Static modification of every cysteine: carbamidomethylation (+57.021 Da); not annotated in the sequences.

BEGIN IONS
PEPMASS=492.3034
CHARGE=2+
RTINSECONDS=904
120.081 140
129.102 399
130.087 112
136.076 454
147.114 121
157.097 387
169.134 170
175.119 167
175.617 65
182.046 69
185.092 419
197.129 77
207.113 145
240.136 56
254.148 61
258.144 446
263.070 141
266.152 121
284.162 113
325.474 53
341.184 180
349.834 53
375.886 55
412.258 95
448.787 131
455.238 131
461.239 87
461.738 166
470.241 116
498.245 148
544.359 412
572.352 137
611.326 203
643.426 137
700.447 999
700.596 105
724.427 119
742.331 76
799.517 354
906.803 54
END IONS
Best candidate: SPVGVGALRK
Match confidence: 99%
Alternatives: none close
Elemental formula: C43H78N14O12
Intensity explained: 56%
Neutral mass: 982.592 Da
Order not fixed by the main ion series: G6-R9
Marked peaks: 147.114 (y1), 544.359 (y5), 643.426 (y6), 700.447 (y7), 799.517 (y8), 448.787 (y9²⁺), 185.092 (b2), 284.162 (b3), 341.184 (b4), 129.102 (y1-H2O), 130.087 (y1-NH3), 266.152 (b3-H2O), 157.097 (a2), 169.134 (internal-PV-CO), 197.129 (internal-PV), 254.148 (internal-PVG)

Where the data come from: Peptides were produced with trypsin as the protease. The peptides were measured on Q Exactive HF.